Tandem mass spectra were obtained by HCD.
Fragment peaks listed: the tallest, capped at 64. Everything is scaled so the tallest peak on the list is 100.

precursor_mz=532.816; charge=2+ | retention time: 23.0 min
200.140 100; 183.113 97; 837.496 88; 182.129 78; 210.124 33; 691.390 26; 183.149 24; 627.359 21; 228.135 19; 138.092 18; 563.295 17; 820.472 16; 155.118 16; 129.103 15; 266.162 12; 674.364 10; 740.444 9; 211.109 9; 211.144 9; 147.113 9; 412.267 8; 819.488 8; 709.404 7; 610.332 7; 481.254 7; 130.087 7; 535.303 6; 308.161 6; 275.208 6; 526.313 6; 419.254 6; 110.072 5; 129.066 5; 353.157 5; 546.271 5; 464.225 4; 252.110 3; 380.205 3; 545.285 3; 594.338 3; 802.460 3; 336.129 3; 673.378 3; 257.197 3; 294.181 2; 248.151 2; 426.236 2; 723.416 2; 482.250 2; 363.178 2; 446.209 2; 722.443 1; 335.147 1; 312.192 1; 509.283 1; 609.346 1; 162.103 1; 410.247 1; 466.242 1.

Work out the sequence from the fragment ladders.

The neutral mass is 1063.617 Da for the 2+ precursor at m/z 532.816.

y series from the C-terminal end, starting value H2O + H+ (19.018):
y1 147.113: +128.095 = K
y2 275.208: +128.095 = K
y3 412.267: +137.059 = H
y4 526.313: +114.046 = N
y5 627.359: +101.046 = T
y6 740.444: +113.085 = L/I
y7 837.496: +97.052 = P
From: last y ion; to: whole peptide (MH+); difference: 227.13 = possibly A + R, or L/I + N, or Q + V (order not shown)

Sequence with mass gaps: <gap 227.13>PLTNHKK. Read L as L or I.

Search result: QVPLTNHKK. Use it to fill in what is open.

227.13: QV, 227.127 by calculation
Calculated mass 1063.614 Da; observed 1063.617 Da.

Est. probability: 99%
Annotation: immonium H (110.07), y1-18 (129.10), y1-17 (130.09), y1 (147.11), int. PL-28 (183.15), a2 (200.14), b2-18 (210.12), b2-17 (211.11), int. PL (211.14), b2 (228.14), int. NH (252.11), y2-18 (257.20), int. HK (266.16), y2 (275.21), int. PLT-18 (294.18), b3-17 (308.16), int. PLT (312.19), int. TNH-18 (335.15), int. TNH (353.16), int. NHK (380.21), y7-18^2 (410.25), y3 (412.27), y7^2 (419.25), int. PLTN (426.24), int. LTNH (466.24), int. TNHK (481.25), y4-17 (509.28), y4 (526.31), int. PLTNH (563.30), y5-18 (609.35), y5-17 (610.33), y5 (627.36), int. PLTNHK (691.39), y6-17 (723.42), y6 (740.44), y7-18 (819.49), y7-17 (820.47), y7 (837.50)